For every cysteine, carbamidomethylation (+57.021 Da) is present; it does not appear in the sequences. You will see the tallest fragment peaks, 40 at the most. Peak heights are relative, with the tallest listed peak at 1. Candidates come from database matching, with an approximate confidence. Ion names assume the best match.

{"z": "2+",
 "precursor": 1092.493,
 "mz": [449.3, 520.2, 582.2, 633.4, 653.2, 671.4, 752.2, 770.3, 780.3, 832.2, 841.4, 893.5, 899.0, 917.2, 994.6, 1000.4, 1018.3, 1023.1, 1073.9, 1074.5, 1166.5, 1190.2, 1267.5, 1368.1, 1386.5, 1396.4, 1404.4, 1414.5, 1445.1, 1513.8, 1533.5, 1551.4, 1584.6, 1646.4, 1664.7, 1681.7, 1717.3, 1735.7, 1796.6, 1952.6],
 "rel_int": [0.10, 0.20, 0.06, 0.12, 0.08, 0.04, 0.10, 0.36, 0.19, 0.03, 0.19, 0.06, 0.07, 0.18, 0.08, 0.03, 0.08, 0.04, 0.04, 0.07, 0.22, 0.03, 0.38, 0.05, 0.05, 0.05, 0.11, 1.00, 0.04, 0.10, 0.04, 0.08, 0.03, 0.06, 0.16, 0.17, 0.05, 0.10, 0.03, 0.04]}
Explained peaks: {"449.3": "y_4", "520.2": "y_5", "582.2": "b_5-H2O", "633.4": "y_6", "653.2": "b_6-H2O", "671.4": "b_6", "752.2": "b_7-H2O", "770.3": "b_7", "780.3": "y_7", "841.4": "y_16^2", "893.5": "y_8", "917.2": "b_8", "994.6": "y_9", "1000.4": "b_9-H2O", "1018.3": "b_9", "1166.5": "y_11", "1190.2": "b_11", "1267.5": "y_12", "1386.5": "b_13-H2O", "1396.4": "y_13-H2O", "1404.4": "b_13", "1414.5": "y_13", "1513.8": "y_14", "1533.5": "b_14-H2O", "1551.4": "b_14", "1584.6": "y_15", "1664.7": "b_15", "1681.7": "y_16", "1735.7": "b_16", "1796.6": "y_17", "1952.6": "b_18"}
Likeliest peptide: EEEDPAVFTGDTLFIAGCGR (confidence 99%)
Modifications: only the fixed ones; Molecular formula: C94H142N24O34S; Bond coverage: 14 of 19; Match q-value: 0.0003; From protein: hydroxyacylglutathione hydrolase (Os03g0332400, B9F8A3); Species: Oryza sativa; Observed mass: 2182.971 Da; Order not fixed by the main ion series: G10-D11, G17-C18, G19-R20

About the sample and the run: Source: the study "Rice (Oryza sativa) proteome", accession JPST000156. The sample derives from Oryza sativa. Sample conditions: material: undifferentiated cultured cells; extract: tryptic digest; fraction: IEF fraction 1. For digestion, trypsin was used. The measurements were made on LTQ Orbitrap. Fragment m/z values are accurate only to about 0.5.